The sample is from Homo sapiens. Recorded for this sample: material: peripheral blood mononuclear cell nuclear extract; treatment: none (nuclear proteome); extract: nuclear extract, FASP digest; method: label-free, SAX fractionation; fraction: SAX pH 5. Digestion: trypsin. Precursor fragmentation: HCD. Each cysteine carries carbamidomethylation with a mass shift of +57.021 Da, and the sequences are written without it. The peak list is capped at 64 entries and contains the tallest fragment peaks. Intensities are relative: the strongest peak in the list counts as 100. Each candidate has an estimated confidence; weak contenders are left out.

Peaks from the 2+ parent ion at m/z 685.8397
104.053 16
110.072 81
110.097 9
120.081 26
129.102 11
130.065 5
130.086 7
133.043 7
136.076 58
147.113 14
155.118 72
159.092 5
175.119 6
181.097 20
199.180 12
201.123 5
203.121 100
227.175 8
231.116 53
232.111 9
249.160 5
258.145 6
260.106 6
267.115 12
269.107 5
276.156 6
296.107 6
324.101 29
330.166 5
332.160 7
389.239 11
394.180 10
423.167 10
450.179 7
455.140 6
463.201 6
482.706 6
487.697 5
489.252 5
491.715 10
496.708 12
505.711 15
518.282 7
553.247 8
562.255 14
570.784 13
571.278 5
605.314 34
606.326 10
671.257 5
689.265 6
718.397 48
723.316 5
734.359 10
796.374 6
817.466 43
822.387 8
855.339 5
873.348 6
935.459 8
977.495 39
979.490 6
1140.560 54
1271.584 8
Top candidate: VMYCVLSELEK (firm, 99%)
Monoisotopic mass: 1369.6622 Da
Precursor error: +2.0 ppm
Share of listed intensity explained: 58%
Cleavages seen: 9 of 10
Source protein: Nuclear body protein SP140 (SP140, Q13342)
Measured neutral mass: 1369.665 Da
Ion assignments:
104.053  imm(M)
129.102  y1-H2O
130.086  y1-NH3
133.043  imm(C(cam))
136.076  imm(Y)
147.113  y1
201.123  internal-LS
203.121  a2
231.116  b2
232.111  internal-CV-CO
258.145  y2-H2O
260.106  internal-CV
276.156  y2
296.107  internal-YC-CO
324.101  internal-YC
330.166  internal-LSE
389.239  y3
394.180  b3
423.167  internal-YCV
455.140  internal-MYC
489.252  y8++
518.282  y4
570.784  y9++
605.314  y5
718.397  y6
817.466  y7
977.495  y8
1140.560  y9